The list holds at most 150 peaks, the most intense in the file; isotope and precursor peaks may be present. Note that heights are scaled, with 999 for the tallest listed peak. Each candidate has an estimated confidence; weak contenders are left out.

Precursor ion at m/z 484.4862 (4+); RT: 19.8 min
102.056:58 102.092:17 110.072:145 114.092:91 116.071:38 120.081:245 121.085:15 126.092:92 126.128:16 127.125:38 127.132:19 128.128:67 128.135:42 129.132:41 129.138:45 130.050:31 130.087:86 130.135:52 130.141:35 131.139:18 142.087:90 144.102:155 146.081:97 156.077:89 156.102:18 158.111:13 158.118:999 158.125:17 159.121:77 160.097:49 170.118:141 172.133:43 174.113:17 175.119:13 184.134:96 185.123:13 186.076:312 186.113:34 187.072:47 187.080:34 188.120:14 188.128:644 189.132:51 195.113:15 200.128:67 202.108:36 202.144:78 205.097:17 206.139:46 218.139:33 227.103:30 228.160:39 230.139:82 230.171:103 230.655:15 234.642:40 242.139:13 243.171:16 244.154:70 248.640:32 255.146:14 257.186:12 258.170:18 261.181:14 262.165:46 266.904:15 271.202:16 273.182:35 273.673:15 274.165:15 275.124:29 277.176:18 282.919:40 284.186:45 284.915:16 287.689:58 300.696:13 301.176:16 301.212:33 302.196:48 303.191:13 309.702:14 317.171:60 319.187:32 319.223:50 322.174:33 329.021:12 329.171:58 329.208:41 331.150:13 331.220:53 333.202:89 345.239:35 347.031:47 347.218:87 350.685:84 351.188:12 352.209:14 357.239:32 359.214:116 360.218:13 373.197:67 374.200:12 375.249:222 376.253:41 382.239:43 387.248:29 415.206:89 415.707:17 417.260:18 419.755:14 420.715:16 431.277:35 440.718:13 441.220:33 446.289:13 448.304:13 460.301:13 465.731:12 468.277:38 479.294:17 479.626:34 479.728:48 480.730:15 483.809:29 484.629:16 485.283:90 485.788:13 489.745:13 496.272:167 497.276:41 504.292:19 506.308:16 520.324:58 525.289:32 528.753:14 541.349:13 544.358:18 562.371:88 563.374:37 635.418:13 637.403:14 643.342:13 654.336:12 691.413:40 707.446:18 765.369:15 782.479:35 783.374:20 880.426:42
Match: (tmt)-EHFGEEPPEENRVH [probable]
Monoisotopic mass: 1933.9121 Da | Backbone bonds with an ion: 12 of 13 | Protein match: Ryanodine receptor 1 (Ryr1, E9PZQ0) | Position in protein: 2405-2418 | Measured neutral mass: 1933.916 Da | Residues the ladder does not order: N11-R12
Marked peaks:
102.056 imm E
110.072 imm H
120.081 imm F
121.085 imm F iso1
126.128 reporter ion
127.125 reporter ion
127.132 reporter ion
128.128 reporter ion
128.135 reporter ion
129.132 reporter ion
129.138 reporter ion
130.135 reporter ion
130.141 reporter ion
131.139 reporter ion
156.077 y1
230.171 intact tag
248.640 b2 2+
255.146 y2
322.174 b3 2+
331.220 a1
350.685 b4 2+
351.188 b4 2+ iso1
359.214 b1
360.218 b1 iso1
415.206 b5 2+
415.707 b5 2+ iso1
440.718 y7 2+
468.277 a2
479.728 b6 2+
496.272 b2
497.276 b2 iso1
525.289 y4
643.342 b3
654.336 y5
765.369 y6-H2O
783.374 y6
880.426 y7

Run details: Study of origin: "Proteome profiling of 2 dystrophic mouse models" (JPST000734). Derived from Mus musculus. The sample: strain: C57BL/6 background; material: tibialis anterior muscle; health: mixed: healthy and Duchenne muscular dystrophy models; time: 16 weeks of age; multiplexed genotypes: wild type, mdx, mdx52 (3 mice each); fraction: IEF fraction 55. The enzyme used for digestion was trypsin. Which instrument and fragmentation? Q Exactive and HCD.